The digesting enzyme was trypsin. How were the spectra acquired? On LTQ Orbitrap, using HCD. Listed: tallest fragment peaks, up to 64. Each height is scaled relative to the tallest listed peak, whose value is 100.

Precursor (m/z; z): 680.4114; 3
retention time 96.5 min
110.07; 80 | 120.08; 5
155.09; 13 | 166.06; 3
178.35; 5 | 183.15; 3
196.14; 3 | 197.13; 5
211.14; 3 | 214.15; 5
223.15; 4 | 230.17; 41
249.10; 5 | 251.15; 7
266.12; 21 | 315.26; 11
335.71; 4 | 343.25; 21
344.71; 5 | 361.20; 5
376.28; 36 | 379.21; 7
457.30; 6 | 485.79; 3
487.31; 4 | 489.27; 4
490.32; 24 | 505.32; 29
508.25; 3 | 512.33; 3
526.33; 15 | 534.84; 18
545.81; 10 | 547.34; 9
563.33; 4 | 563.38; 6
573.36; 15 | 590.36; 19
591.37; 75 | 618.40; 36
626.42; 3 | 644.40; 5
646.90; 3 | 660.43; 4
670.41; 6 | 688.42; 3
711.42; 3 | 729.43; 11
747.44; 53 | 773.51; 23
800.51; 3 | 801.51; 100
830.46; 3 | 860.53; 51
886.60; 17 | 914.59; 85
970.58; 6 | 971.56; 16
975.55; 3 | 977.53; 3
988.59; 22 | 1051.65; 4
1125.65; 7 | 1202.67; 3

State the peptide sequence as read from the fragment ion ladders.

With m/z 680.4114 and charge 3+, the precursor has a neutral mass of 2038.212 Da.

y series, C-terminal residue first, counted from water plus a proton (19.018):
y1 376.28: +357.26 = K(+229.16)
y2 505.32: +129.04 = E
y3 618.40: +113.08 = L/I
y4 747.44: +129.04 = E
y5 860.53: +113.09 = L/I
y6 988.59: +128.06 = Q
y7 1125.65: +137.06 = H
Gap between the last y ion and the whole peptide (MH+): 913.57 = a gap, left open

Series: b; read from: N-terminus; start: a proton (1.007):
b1 343.25: +342.24 = L/I with the terminal +229.16
b2 490.32: +147.07 = F
b3 591.37: +101.05 = T
b4 688.42: +97.05 = P
b5 801.51: +113.09 = L/I
b6 914.59: +113.08 = L/I
b7 1051.65: +137.06 = H

Match = [TMT6plex]-IFTPLLHQIELEK[TMT6plex], mass (calc.) = 2038.223 Da. The masses do not tell L from I, so that choice is not read from the ladders.

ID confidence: 0.99
Identified fragments: H immonium 110.07 | F immonium 120.08 | internal PL-28 183.15 | internal PL 211.14 | internal LH-28 223.15 | tag ion 230.17 | internal LH 251.15 | internal HQ 266.12 | a1 315.26 | b1 343.25 | y1 376.28 | internal LHQ 379.21 | y6-18^2+ 485.79 | y2-18 487.31 | b2 490.32 | y2 505.32 | internal HQIE 508.25 | b7^2+ 526.33 | y7^2+ 563.33 | a3 563.38 | b3-18 573.36 | b8^2+ 590.36 | b3 591.37 | y3 618.40 | b9^2+ 646.90 | a4 660.43 | b4-18 670.41 | b4 688.42 | b10^2+ 711.42 | y4-18 729.43 | y4 747.44 | a5 773.51 | b5 801.51 | y5 860.53 | a6 886.60 | b6 914.59 | y6-18 970.58 | y6-17 971.56 | y6 988.59 | b7 1051.65 | y7 1125.65